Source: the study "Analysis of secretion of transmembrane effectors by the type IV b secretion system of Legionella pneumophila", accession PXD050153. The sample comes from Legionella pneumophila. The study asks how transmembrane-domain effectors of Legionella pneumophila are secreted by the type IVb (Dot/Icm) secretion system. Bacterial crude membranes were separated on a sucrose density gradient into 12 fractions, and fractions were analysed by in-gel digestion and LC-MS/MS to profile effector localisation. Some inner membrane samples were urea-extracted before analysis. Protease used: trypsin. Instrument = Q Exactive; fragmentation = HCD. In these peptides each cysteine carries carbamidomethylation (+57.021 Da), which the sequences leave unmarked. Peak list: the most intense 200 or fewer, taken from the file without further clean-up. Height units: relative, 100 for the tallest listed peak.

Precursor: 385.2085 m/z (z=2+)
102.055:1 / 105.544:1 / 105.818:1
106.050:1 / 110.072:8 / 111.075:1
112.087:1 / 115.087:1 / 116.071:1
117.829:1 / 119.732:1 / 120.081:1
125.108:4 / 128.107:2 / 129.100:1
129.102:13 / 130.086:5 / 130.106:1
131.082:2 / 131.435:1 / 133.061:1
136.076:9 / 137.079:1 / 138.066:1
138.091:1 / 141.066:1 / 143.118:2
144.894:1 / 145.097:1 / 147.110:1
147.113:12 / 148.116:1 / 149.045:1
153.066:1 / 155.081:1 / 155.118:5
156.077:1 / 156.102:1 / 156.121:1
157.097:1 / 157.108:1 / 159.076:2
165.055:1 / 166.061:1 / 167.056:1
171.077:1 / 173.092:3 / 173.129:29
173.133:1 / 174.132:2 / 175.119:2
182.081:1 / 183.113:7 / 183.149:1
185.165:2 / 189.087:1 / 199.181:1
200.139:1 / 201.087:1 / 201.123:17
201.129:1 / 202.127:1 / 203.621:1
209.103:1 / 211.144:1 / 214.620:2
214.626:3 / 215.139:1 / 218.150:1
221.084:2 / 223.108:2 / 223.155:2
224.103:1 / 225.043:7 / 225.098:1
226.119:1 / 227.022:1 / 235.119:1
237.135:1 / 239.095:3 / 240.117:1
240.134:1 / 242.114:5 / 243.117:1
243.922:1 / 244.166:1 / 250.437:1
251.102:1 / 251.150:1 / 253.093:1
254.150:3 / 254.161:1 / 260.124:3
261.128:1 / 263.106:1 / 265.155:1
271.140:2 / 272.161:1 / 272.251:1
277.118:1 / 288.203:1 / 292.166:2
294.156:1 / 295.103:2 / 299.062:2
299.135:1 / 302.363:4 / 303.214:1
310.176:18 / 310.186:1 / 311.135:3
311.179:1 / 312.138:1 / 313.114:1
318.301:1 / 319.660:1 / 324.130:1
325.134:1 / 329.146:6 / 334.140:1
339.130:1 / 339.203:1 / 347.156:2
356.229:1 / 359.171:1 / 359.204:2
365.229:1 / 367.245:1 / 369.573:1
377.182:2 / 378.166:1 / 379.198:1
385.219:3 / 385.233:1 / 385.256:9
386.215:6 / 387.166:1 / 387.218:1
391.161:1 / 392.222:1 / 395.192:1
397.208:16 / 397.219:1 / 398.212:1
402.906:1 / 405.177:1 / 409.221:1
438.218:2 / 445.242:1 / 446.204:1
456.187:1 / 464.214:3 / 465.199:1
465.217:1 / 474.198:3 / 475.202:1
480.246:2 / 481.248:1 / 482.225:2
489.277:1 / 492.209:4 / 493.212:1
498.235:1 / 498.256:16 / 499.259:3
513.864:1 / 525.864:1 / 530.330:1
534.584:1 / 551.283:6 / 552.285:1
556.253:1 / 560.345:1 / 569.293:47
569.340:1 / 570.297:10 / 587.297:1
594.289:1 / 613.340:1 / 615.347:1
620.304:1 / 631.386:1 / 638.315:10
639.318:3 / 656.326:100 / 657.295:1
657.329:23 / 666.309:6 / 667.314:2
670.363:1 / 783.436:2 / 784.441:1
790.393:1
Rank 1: LSATSYK
Assignment confidence: very strong
Chemical formula: C34H56N8O12; Monoisotopic mass: 768.4018 Da; Mass error: +0.9 ppm; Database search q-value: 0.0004
Labelled peaks: 129.102 = y1-H2O, 130.086 = y1-NH3, 130.106 = y1-H2O isotope, 131.082 = internal SA-CO, 136.076 = immonium Y, 137.079 = immonium Y isotope, 141.066 = internal SA-H2O, 145.097 = internal AT-CO, 147.113 = y1, 148.116 = y1 isotope, 155.081 = internal AT-H2O, 159.076 = internal SA, 171.077 = internal TS-H2O, 173.092 = internal AT, 173.129 = a2, 174.132 = a2 isotope, 183.113 = b2-H2O, 189.087 = internal TS, 201.123 = b2, 202.127 = b2 isotope, 223.108 = internal SY-CO, 242.114 = internal SAT-H2O, 243.117 = internal SAT-H2O isotope, 244.166 = a3, 251.102 = internal SY, 254.150 = b3-H2O, 260.124 = internal SAT, 261.128 = internal SAT isotope, 272.161 = b3, 292.166 = y2-H2O, 310.176 = y2, 311.179 = y2 isotope, 319.660 = y6-H2O²⁺, 347.156 = internal SATS, 379.198 = y3-H2O, 397.208 = y3, 398.212 = y3 isotope, 480.246 = y4-H2O, 481.248 = y4-H2O isotope, 498.256 = y4, 499.259 = y4 isotope, 551.283 = y5-H2O, 552.285 = y5-H2O isotope, 569.293 = y5, 570.297 = y5 isotope, 638.315 = y6-H2O, 639.318 = y6-H2O isotope, 656.326 = y6, 657.329 = y6 isotope